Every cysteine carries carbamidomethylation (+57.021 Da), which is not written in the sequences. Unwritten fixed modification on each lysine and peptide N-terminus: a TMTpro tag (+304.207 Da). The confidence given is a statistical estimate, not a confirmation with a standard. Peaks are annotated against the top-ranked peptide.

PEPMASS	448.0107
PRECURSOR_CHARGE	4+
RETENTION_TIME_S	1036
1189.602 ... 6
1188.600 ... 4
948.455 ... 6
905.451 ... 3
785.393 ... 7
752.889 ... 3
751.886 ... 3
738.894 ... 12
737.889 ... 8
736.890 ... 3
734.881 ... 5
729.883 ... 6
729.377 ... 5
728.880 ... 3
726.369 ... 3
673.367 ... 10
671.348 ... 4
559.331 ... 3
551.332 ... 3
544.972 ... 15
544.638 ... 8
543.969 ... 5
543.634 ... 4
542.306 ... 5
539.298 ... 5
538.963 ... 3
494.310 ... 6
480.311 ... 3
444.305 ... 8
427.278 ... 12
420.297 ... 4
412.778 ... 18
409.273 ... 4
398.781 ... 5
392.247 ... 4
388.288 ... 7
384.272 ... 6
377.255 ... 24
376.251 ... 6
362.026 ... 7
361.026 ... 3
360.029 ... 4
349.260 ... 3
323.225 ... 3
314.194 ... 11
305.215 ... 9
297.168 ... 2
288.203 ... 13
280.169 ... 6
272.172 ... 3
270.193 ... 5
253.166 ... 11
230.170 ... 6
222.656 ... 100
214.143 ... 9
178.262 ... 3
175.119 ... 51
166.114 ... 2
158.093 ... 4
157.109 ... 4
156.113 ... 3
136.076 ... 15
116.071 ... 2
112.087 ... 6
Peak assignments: 112.087: R-NH3 immonium; 136.076: Y immonium; 157.109: y1-H2O+; 158.093: y1-NH3+; 166.114: y2++; 175.119: y1+; 214.143: y3-NH3++; 222.656: y3++; 270.193: int IR; 280.169: y4++; 305.215: tag ion; 314.194: y2-NH3+; 392.247: b1+; 412.778: b2++; 427.278: y3-NH3+; 444.305: y3+; 494.310: b3++; 542.306: y4-NH3+; 551.332: b4++; 559.331: y4+; 671.348: y5-NH3+; 673.367: b6++; 785.393: y6-NH3+; 948.455: y7-NH3+
Top candidate: SKYNEDIRR
Conf.: 99%
Other possibilities: -
Mods: only the fixed ones
Calculated mass: 1788.0139 Da
Error: -0.1 ppm
Share of listed intensity explained: 57%
Source protein: Mitochondrial fission 1 protein (Fis1, Q9CQ92)
Residues: 45-53
Taxon: Mus musculus
Measured neutral mass: 1788.014 Da
Order taken from the database: none

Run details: Sampled organism(s): Mus musculus. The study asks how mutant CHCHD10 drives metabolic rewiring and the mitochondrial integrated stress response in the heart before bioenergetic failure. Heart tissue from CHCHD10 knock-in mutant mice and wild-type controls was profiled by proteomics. The sample: material: heart. The sample was digested using trypsin. Note that the data were acquired on Orbitrap Fusion Lumos with HCD fragmentation.